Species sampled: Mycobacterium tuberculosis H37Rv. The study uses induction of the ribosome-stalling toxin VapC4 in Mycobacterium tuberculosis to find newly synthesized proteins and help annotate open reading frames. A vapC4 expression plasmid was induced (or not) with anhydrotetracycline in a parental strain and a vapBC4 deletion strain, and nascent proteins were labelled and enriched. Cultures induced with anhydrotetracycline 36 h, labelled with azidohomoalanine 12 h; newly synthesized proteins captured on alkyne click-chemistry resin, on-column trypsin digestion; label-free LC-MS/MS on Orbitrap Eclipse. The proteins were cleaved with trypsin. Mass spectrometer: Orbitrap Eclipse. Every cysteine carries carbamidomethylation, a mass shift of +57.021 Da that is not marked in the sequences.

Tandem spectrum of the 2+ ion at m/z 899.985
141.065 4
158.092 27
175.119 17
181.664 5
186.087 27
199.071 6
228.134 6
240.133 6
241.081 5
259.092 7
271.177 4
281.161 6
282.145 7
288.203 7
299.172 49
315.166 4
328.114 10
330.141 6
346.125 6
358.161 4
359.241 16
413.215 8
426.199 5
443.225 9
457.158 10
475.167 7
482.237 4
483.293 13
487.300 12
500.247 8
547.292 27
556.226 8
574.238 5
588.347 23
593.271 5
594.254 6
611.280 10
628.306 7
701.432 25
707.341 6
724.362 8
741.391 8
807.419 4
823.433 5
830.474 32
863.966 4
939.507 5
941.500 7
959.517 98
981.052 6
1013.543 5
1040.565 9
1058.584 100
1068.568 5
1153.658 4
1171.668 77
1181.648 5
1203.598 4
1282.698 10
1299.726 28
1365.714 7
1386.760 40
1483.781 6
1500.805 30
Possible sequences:
* NALNSQLVEELTQAIR - 99%
Modifications: none
Formula: C76H131N23O27
Calculated monoisotopic mass: 1797.9585 Da
Source protein: Probable enoyl-CoA hydratase EchA6 (echA6, P9WNP1)
Position in protein: 22-37
Taxon: Mycobacterium tuberculosis
Observed mass: 1797.955 Da
Order taken from the database: N1-A2
Peaks accounted for:
141.065 4 ?
158.092 27 a2
175.119 17 y1
181.664 5 ?
186.087 27 b2
199.071 6 ?
228.134 6 LN internal
240.133 6 ?
241.081 5 EE-18 internal
259.092 7 EE internal
271.177 4 a3
281.161 6 b3-18
282.145 7 b3-17
288.203 7 y2
299.172 49 b3
315.166 4 LNS internal
328.114 10 ?
330.141 6 NSQ internal
346.125 6 ?
358.161 4 VEE internal
359.241 16 y3
413.215 8 b4
426.199 5 ?
443.225 9 LNSQ internal
457.158 10 ?
475.167 7 ?
482.237 4 b5-18
483.293 13 ?
487.300 12 y4
500.247 8 b5
547.292 27 ?
556.226 8 ?
574.238 5 ?
588.347 23 y5
593.271 5 ?
594.254 6 ?
611.280 10 b6-17
628.306 7 b6
701.432 25 y6
707.341 6 ?
724.362 8 b7-17
741.391 8 b7
807.419 4 ?
823.433 5 b8-17
830.474 32 y7
863.966 4 ?
939.507 5 ?
941.500 7 y8-18
959.517 98 y8
981.052 6 ?
1013.543 5 ?
1040.565 9 y9-18
1058.584 100 y9
1068.568 5 ?
1153.658 4 y10-18
1171.668 77 y10
1181.648 5 ?
1203.598 4 ?
1282.698 10 y11-17
1299.726 28 y11
1365.714 7 ?
1386.760 40 y12
1483.781 6 y13-17
1500.805 30 y13